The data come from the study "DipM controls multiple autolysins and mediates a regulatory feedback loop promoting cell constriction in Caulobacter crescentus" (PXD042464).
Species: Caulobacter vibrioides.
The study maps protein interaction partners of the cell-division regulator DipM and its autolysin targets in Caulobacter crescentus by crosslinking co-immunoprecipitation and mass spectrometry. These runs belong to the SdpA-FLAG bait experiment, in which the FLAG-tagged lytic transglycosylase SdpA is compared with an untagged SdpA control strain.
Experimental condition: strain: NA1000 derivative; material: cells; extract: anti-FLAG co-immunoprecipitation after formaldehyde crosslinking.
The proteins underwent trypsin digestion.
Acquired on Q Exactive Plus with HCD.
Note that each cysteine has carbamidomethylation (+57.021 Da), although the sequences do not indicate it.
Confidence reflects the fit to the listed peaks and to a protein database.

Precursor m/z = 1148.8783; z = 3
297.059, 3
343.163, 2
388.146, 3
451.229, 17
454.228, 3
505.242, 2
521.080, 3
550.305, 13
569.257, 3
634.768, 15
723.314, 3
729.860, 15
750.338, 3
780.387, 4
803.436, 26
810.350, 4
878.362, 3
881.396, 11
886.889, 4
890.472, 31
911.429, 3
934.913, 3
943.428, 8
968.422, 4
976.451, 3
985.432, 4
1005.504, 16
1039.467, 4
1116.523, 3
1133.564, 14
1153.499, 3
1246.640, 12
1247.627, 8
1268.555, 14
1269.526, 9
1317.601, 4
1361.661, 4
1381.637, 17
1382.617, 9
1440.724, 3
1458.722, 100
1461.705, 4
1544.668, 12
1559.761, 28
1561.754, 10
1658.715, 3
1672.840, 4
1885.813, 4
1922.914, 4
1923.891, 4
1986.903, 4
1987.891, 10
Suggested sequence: M[+15.9949]AYRANSASANDLYNNLTPDLQDSPGVVFER
Match probability: 99%
Elemental formula: C147H226N42O52S | Calculated monoisotopic mass: 3443.6052 Da | Mass error: +2.3 ppm | Share of listed intensity explained: 85% | Protein: Soluble lytic murein transglycosylase SdpA (sdpA, A0A0H3C7P1) | Protein positions: 241-271 | Taxon: Caulobacter vibrioides | Neutral mass: 3443.613 Da
Ion assignments:
ion	m/z
int. NDL	343.163
int. SAND	388.146
y3	451.229
int. PDLQ	454.228
int. LYNN	505.242
y4	550.305
int. PDLQD	569.257
b12(2+)	634.768
b6	723.314
y13(2+)	729.860
y14(2+)	780.387
y7	803.436
b7	810.350
b16-NH3(2+)	878.362
b8	881.396
b16(2+)	886.889
y8	890.472
b17-NH3(2+)	934.913
b17(2+)	943.428
b9	968.422
b18-NH3(2+)	985.432
y9	1005.504
b10	1039.467
y10-NH3	1116.523
y10	1133.564
b11	1153.499
y11	1246.640
b12	1268.555
y12	1361.661
b13	1381.637
y13-H2O	1440.724
y13	1458.722
b14	1544.668
y14	1559.761
b15	1658.715
y15	1672.840
b17	1885.813
b18	1986.903